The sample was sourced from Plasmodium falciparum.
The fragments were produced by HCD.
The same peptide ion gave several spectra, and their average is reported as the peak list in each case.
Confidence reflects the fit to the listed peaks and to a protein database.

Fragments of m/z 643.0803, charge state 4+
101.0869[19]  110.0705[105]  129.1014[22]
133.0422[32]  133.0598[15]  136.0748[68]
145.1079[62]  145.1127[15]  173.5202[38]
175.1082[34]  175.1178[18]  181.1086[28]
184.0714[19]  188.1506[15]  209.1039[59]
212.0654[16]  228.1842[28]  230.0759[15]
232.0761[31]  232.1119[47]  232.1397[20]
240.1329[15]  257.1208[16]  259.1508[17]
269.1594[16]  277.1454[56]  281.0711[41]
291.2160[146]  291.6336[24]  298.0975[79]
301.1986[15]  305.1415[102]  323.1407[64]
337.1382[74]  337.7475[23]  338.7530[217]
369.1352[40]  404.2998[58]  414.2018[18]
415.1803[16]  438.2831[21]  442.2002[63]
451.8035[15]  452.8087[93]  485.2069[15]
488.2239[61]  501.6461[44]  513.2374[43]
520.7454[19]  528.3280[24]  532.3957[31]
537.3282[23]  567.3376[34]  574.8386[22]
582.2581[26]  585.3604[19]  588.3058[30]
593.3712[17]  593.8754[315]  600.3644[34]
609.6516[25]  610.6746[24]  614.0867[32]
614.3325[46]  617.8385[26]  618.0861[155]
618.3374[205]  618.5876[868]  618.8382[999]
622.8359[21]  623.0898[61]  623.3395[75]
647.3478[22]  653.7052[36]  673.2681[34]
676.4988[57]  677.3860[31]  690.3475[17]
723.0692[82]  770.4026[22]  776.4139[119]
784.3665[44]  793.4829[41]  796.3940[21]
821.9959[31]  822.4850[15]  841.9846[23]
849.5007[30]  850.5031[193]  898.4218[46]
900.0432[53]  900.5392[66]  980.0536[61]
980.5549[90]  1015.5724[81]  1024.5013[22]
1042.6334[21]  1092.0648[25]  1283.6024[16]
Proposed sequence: [iTRAQ4plex]-C[Carbamidomethyl]HAC[Carbamidomethyl]VGGT[Phospho]VVREDIDK[iTRAQ4plex]LK[iTRAQ4plex] (0.99)
Monoisotopic mass: 2568.2919 Da
Stretches of unproven order: V5-G6, G7-T8, V9-R11, E12-D13, I14-D15
Annotation: immonium H 110.0705, immonium C(cam) 133.0422, whole tag 145.1079, b3 2+ 257.1208, a1 277.1454, y1 291.2160, b1 305.1415, b4 2+ 337.1382, y3 2+ 338.7530, int(HAC[Carbamidomethyl]) 369.1352, y2 404.2998, a2 414.2018, b6 2+ 415.1803, b2 442.2002, y5 2+ 452.8087, y10 3+ 501.6461, b3 513.2374, y7 2+ 574.8386, precursor-H3PO4 4+ 618.5876, precursor-H3PO4 4+ M+1 618.8382, b4 673.2681, y3 676.4988, b13-H3PO4 2+ 784.3665, y11-H3PO4 2+ 793.4829, y12-H3PO4 2+ 821.9959, y12-H3PO4 2+ M+1 822.4850, y13-H3PO4 2+ 850.5031, b15-H3PO4 2+ 898.4218, y14-H3PO4 2+ 900.0432, y14-H3PO4 2+ M+1 900.5392, y15-H3PO4 2+ 980.0536, y15-H3PO4 2+ M+1 980.5549, y16-H3PO4 2+ 1015.5724